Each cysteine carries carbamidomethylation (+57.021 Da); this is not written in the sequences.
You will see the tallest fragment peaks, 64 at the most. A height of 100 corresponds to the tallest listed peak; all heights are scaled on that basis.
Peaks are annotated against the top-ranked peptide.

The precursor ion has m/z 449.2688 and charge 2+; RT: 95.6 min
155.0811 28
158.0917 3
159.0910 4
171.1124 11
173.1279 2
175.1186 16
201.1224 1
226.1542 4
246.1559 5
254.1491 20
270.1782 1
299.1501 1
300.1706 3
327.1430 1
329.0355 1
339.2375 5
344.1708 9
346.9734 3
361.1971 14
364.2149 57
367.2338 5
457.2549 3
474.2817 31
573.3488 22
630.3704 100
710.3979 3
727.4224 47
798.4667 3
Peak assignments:
175.1186 → y1+ +R
361.1971 → y2+ +W
474.2817 → y3+ +I
573.3488 → y4+ +V
630.3704 → y5+ +G
727.4224 → y6+ +P
364.2149 → y6++
798.4667 → y7+ +A
171.1124 → b2+ +VA
158.0917 → y1-NH3+
344.1708 → y2-NH3+
457.2549 → y3-NH3+
710.3979 → y6-NH3+
155.0811 → int(PG)
254.1491 → int(PGV)
270.1782 → int(GVI)
300.1706 → int(IW)
367.2338 → int(PGVI)
159.0910 → imm. W
Rank 1: VAPGVIWR
Certainty: 99%
Modified residues: none; Calculated monoisotopic mass: 896.5232 Da; Matched intensity: 94%; Bond coverage: 7 of 7; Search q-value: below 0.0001; Source protein: ATP synthase subunit alpha (atpA, Q9HT18); Organism: Pseudomonas aeruginosa; Measured neutral mass: 896.523 Da; Stretches of unproven order: none

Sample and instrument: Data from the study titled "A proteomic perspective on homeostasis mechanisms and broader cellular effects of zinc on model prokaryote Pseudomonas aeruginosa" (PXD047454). Biological source: Pseudomonas aeruginosa PAO1. The sample: material: cells; medium: M9 minimal medium; time: 16 h (mid-log phase). The digest was prepared with trypsin. Source instrument: Q Exactive.